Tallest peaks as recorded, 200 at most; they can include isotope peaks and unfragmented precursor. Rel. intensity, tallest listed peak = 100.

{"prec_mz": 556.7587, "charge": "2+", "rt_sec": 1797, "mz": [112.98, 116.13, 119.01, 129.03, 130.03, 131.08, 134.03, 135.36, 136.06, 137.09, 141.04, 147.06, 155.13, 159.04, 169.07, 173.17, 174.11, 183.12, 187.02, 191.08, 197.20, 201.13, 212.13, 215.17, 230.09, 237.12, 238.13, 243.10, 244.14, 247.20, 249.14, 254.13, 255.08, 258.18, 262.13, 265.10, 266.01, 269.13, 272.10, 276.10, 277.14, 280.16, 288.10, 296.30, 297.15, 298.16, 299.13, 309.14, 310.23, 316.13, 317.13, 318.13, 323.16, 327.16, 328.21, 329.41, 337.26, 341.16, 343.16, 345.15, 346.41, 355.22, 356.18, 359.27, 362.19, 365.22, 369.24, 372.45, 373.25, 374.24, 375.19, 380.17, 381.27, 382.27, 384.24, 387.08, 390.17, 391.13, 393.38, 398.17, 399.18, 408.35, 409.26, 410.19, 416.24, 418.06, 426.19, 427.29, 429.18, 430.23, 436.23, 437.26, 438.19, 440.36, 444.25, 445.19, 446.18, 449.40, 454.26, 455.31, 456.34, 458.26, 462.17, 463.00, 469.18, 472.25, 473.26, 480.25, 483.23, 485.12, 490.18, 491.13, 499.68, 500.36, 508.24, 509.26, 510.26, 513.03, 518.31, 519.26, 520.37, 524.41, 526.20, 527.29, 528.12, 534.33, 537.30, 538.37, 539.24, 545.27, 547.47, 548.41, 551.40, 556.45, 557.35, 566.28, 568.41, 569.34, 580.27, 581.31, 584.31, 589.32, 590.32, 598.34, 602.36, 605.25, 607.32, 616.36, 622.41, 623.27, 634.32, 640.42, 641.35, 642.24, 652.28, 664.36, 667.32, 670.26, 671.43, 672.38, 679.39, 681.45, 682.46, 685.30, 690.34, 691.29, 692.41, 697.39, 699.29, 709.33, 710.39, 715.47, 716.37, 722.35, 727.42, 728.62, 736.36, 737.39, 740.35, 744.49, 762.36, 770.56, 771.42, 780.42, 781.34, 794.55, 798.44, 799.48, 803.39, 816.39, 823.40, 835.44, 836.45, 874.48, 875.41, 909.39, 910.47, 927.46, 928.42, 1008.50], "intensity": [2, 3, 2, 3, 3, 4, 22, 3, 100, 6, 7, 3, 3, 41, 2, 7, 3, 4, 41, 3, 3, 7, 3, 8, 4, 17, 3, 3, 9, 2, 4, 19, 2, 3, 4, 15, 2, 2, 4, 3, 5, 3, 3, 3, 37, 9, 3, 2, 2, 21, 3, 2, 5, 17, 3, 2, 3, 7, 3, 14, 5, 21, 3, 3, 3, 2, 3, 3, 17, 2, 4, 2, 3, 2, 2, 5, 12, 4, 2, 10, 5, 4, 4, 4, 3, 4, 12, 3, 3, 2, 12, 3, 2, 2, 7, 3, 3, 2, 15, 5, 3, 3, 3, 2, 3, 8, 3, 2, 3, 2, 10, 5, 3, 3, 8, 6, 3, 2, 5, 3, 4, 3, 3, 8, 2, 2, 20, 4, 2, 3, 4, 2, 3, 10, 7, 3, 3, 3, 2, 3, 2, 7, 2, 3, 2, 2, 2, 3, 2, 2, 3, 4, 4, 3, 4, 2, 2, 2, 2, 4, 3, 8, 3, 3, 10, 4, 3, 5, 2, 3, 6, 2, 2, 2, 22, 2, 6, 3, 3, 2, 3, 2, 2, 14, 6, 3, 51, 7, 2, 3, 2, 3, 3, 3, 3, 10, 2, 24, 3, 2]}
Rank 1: GTITVDGATYD
Chance of being right: 99%
Modified residues: none
Elemental formula: C47H73N11O20
Monoisotopic mass: 1111.5033 Da
Precursor mass error: -0.4 ppm
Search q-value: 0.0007
Protein match: Endo-1,4-beta-xylanase (Ccel_0750, B8I7X1)
Taxon: Ruminiclostridium cellulolyticum
Termini: one end was not made by the enzyme
Residues whose order the peaks leave open: G1-T2, I3-T4
Fragment matches:
136.06 Imm-Y
798.44 b9-H2O
159.04 b2
297.15 y2
134.03 y1
355.22 b4-H2O
254.13 b3-H2O
373.25 b4
454.26 b5-H2O
345.15 a4
398.17 y3
244.14 a3
508.24 y5-H2O
472.25 b5
799.48 b9-H2O isotope
141.04 b2-H2O
697.39 b8-H2O
455.31 b5-H2O isotope
131.08 a2
816.39 b9
469.18 y4
473.26 b5 isotope
740.35 y7
356.18 b4-H2O isotope
526.20 y5
623.27 y6-H2O
823.40 y8-H2O
715.47 b8
374.24 b4 isotope

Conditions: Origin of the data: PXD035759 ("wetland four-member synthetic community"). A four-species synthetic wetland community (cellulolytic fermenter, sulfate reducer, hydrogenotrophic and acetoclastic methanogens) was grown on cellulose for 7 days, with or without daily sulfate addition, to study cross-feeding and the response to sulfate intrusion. Recorded for this sample: organism: Ruminiclostridium cellulolyticum + Desulfovibrio vulgaris + Methanospirillum hungatei + Methanosaeta concilii; strain: H10 + Hildenborough + JF-1 + GP6; material: cells (quad-culture cell pellet); medium: modified VM medium with 10 g/L cellulose. Cleaved with trypsin. Instrument: LTQ Orbitrap Elite, HCD. Fragment m/z values are accurate only to about 0.5.